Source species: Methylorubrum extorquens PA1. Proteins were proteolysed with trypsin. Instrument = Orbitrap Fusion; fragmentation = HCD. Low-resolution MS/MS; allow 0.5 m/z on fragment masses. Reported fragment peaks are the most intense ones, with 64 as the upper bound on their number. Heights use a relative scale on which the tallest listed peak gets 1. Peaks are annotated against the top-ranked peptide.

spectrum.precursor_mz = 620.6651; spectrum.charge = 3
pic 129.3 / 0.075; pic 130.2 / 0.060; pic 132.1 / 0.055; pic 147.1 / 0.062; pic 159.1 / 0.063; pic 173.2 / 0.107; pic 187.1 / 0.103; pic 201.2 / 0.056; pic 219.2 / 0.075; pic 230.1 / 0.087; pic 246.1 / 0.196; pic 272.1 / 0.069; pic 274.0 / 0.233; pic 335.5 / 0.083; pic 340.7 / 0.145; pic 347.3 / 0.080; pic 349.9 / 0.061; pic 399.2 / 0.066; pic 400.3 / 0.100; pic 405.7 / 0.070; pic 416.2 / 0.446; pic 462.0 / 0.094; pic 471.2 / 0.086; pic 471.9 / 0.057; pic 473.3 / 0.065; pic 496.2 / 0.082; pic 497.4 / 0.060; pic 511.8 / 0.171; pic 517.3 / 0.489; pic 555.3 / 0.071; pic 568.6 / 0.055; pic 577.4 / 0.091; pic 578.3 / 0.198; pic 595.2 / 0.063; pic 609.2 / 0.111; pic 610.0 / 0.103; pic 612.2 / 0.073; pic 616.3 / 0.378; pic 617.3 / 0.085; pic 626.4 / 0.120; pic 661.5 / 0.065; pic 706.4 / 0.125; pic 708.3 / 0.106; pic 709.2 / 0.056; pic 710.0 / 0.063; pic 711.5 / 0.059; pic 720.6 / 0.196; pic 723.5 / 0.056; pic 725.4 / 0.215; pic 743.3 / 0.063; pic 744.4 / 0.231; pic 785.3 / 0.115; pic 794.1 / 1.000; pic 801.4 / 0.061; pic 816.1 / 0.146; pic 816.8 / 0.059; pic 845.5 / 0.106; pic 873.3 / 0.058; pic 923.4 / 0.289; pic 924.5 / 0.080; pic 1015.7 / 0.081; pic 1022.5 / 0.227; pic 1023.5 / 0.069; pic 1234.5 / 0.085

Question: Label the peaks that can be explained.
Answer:
159.1 Imm-W
246.1 a2
274.0 b2
399.2 y4-NH3
416.2 y4
517.3 y5
578.3 y12²⁺ or b10-H2O²⁺
616.3 y6
617.3 y6 13C
706.4 b5
711.5 y14-H2O²⁺
720.6 y14²⁺
744.4 y8
794.1 y15²⁺
845.5 y9

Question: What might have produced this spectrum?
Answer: SWFERPLVTGAVTPSGR
Estimated probability: 0.99
Next best: none in contention

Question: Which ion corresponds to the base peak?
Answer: m/z 794.1 represents y15²⁺, namely the last 15 residues (FERPLVTGAVTPSGR), charge 2+.

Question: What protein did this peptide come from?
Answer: Phospholipid N-methyltransferase (pmtA, A0A2N9AQ23), residues 34 to 50; it is shared, with other genes numbering 1.

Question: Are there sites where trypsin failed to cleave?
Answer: Zero missed sites.